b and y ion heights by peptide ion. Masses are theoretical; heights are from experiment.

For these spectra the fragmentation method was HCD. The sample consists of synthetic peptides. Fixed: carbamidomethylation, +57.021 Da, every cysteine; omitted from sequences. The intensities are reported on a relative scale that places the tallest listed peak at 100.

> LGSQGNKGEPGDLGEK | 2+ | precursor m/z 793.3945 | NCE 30
147.113 14 y1
171.113 9 b2
258.145 9 b3
276.155 11 y2
333.177 33 y3
446.261 57 y4
664.826 11 y13++
685.363 9 b7
708.342 26 y14++
715.362 100 y7
736.852 28 y15++
871.427 67 b9
901.426 50 y9
1029.521 13 y10
1140.528 32 b12
1200.585 24 y12

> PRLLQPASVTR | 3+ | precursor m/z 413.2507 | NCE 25
175.119 4 y1
184.126 1 b3++
188.121 1 y3++
231.637 1 y4++
240.668 5 b4++
254.161 5 b2
276.167 9 y2
304.698 54 b5++
315.682 57 y6++
353.224 27 b6++
367.245 6 b3
375.235 14 y3
388.742 5 b7++
432.259 1 b8++
462.267 92 y4
480.329 42 b4
533.304 31 y5
608.388 75 b5
630.357 100 y6
776.478 2 b7

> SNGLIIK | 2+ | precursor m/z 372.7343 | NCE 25
147.113 79 y1
202.082 31 b2
259.104 10 b3
260.197 44 y2
329.218 1 y6++
372.188 6 b4
373.281 38 y3
485.272 3 b5
486.365 7 y4
543.386 100 y5
657.429 27 y6

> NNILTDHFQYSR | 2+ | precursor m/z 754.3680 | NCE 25
175.119 6 y1
229.093 90 b2
262.151 8 y2
342.177 94 b3
425.214 15 y3
455.261 19 b4
476.717 2 y7++
527.241 9 y8++
553.273 16 y4
556.309 6 b5
583.783 27 y9++
640.325 51 y10++
671.336 5 b6
697.347 18 y11++
700.341 25 y5
808.395 14 b7
837.400 39 y6
952.427 37 y7
955.463 7 b8
1053.475 92 y8
1083.522 8 b9
1166.559 100 y9
1246.585 5 b10
1279.643 16 y10
1333.617 3 b11

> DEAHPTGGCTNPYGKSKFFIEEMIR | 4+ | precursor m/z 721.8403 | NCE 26
175.119 19 y1
245.077 14 b2
288.203 4 y2
395.710 4 y6++
419.243 6 y3
453.173 38 b4
463.177 10 b9++
513.701 7 b10++
548.286 16 y4
570.722 8 b11++
582.308 55 y14+++
619.249 4 b12++
620.322 8 y15+++
650.342 14 y10++
654.005 7 y16+++
677.329 40 y5
714.389 9 y11++
742.900 26 y12++
765.316 7 b8
790.413 22 y6
811.396 70 y21+++
824.432 17 y13++
872.958 100 y14++
925.347 7 b9
929.980 9 y15++
937.481 12 y7
1140.438 13 b11

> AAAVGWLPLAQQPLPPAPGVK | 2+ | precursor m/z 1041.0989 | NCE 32
143.081 4 b2
147.113 2 y1
214.119 15 b3
246.181 1 y2
303.203 1 y3
313.187 5 b4
370.208 8 b5
400.255 29 y4
471.293 3 y5
556.288 19 b6
568.345 6 y6
665.398 100 y7
669.372 16 b7
706.917 7 y14++
763.459 2 y15++
766.425 2 b8
778.482 2 y8
875.535 28 y9
879.509 1 b9
950.546 1 b10
1003.594 3 y10
1078.604 1 b11
1131.652 4 y11
1202.689 7 y12
1206.663 1 b12
1315.773 2 y13
1412.826 53 y14
1416.800 1 b14
1525.910 7 y15
1711.989 1 y16
1769.011 2 y17

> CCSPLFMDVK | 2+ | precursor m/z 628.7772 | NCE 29
147.113 41 y1
246.181 37 y2
321.069 63 b2
361.208 15 y3
408.101 39 b3
425.231 5 y7++
492.249 19 y4
618.237 3 b5
639.317 35 y5
752.401 8 y6
765.306 7 b6
849.454 93 y7
936.486 100 y8
1011.373 4 b8
1096.517 14 y9

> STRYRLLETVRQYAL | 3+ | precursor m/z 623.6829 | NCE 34
132.102 100 y1
189.087 12 b2
203.139 39 y2
332.680 59 b5++
345.188 16 b3
375.219 12 y6++
389.222 7 b6++
445.764 9 b7++
510.285 44 b8++
546.806 7 y9++
560.809 19 b9++
610.343 22 b10++
650.362 18 y5
681.399 9 y11++
688.394 43 b11++
749.430 31 y6
762.930 35 y12++
840.981 9 y13++
850.478 63 y7
979.521 45 y8
1092.605 15 y9
1205.689 15 y10

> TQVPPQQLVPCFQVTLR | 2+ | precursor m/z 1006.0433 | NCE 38
175.119 8 y1
230.114 38 b2
288.203 2 y2
329.182 4 b3
389.251 4 y3
426.235 1 b4
488.319 2 y4
510.768 2 y8++
523.287 1 b5
560.303 1 y9++
616.378 3 y5
651.346 1 b6
763.446 3 y6
779.405 1 b7
793.430 2 y13++
841.956 37 y14++
892.489 2 b8
923.477 3 y7
991.557 1 b9
1020.530 100 y8
1119.598 22 y9
1232.682 13 y10
1360.741 10 y11
1488.799 3 y12
1585.852 6 y13
1682.905 5 y14

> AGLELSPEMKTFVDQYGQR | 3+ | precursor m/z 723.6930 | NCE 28
129.066 1 b2
175.119 4 y1
242.150 21 b3
303.178 1 y2
360.199 8 y3
371.193 26 b4
433.212 1 y7++
484.277 7 b5
523.262 10 y4
571.309 8 b6
579.297 1 b11++
621.317 4 y10++
651.321 17 y5
686.838 12 y11++
751.359 3 y12++
766.348 26 y6
799.885 100 y13++
843.401 91 y14++
865.416 18 y7
899.943 56 y15++
964.465 41 y16++
1012.485 12 y8
1021.007 5 y17++
1049.517 5 y18++
1113.532 22 y9
1157.587 1 b11
1241.627 6 y10
1304.656 1 b12
1372.668 3 y11